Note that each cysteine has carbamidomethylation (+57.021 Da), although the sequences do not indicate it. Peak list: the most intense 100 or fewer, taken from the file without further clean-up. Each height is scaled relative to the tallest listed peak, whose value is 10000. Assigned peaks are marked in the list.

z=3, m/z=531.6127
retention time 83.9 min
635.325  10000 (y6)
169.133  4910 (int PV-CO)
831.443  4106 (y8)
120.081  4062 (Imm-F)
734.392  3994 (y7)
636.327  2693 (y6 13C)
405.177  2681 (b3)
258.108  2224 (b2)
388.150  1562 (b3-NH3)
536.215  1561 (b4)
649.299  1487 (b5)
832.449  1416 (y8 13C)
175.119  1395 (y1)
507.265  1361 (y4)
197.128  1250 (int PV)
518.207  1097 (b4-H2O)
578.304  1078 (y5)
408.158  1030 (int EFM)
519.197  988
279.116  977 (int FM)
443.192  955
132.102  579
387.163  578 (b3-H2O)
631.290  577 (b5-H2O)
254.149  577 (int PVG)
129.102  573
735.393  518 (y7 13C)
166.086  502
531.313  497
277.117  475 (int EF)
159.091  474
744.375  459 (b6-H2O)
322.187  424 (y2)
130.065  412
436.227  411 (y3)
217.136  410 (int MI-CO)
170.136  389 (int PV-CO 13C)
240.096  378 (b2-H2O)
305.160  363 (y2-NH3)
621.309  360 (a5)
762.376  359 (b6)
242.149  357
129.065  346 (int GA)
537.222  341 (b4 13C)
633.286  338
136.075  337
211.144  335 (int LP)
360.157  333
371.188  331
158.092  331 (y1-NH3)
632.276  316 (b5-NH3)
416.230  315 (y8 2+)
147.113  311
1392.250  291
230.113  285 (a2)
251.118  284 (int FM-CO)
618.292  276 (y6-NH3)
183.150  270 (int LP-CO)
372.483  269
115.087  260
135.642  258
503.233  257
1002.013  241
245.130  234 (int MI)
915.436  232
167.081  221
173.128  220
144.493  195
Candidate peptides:
  QEFMILPVGAANFR (99%)
Molecular formula: C73H113N19O19S
Monoisotopic mass: 1591.8181 Da
Precursor error: -1.1 ppm
Explained intensity: 86%
Backbone bonds with an ion: 12 of 13
Protein: Alpha-enolase (ENO1, P06733)
Location: 166-179
Taxon: Homo sapiens
Residues the ladder does not order: Q1-E2

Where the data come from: Organism(s): Homo sapiens. Leukocyte subsets isolated from blood by positive magnetic enrichment of CD14, CD4, CD8, CD19 and CD56; quantitative proteome analysis by LC-MS/MS on a Q Exactive. Experimental condition: clinical group: rheumatoid arthritis; material: CD14+ monocytes; treatment: tocilizumab; time: 4 months; method: LC-MS/MS Q Exactive. These are HCD spectra.